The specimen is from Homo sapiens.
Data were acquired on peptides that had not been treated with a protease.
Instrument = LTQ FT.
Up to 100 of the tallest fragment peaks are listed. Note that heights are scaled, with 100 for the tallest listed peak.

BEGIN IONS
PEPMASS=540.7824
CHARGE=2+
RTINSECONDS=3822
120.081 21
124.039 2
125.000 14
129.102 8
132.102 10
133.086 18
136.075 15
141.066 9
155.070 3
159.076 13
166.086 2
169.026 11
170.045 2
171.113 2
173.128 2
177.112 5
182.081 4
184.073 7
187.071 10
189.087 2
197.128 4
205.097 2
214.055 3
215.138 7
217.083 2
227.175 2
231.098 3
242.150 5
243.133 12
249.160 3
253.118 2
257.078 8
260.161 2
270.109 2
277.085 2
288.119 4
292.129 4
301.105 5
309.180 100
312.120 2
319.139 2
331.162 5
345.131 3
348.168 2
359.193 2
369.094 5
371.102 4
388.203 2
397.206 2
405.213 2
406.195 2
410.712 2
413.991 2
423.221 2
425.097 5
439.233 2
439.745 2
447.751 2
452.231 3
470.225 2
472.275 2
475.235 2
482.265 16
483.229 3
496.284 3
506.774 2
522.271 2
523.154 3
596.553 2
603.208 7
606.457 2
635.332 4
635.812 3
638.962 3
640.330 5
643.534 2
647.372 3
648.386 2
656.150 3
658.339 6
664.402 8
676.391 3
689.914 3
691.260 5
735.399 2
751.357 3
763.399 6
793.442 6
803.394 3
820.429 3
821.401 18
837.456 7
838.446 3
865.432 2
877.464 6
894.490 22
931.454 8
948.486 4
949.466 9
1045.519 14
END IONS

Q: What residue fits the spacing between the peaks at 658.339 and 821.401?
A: The separation is 163.062, consistent with tyrosine (Y) at residue mass 163.063.

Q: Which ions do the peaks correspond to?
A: y1+ at 132.10; y2+ at 260.16; y3+ at 423.22; y5+ at 664.40; y6+ at 793.44; y7+ at 894.49; y7++ at 447.75; b2+ at 187.07; b3+ at 288.12; b6+ at 658.34; b7+ at 821.40; b8+ at 949.47; b8++ at 475.24; y2-H2O+ at 242.15; y2-NH3+ at 243.13; y3-H2O+ at 405.21; y3-NH3+ at 406.20; y5-NH3+ at 647.37; y7-NH3+ at 877.46; y7-NH3++ at 439.23; b3-H2O+ at 270.11; b6-H2O+ at 640.33; b7-H2O+ at 803.39; b8-H2O+ at 931.45; a2+ at 159.08; int(TEK) at 359.19; int(TEKL) at 472.28; immonium Y at 136.08

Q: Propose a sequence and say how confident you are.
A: GETEKLYQL [confident]

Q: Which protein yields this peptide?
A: Regulator of microtubule dynamics protein 1 (RMDN1, Q96DB5), residues 97 to 105.

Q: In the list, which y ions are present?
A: y1, y2, y3, y5, y6 and y7.

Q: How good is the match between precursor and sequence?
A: By calculation the m/z is 540.7822, which means an error of +0.3 ppm.

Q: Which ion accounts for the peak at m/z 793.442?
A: It is y6+ at m/z 793.442: the last 6 residues (EKLYQL), charge 1+.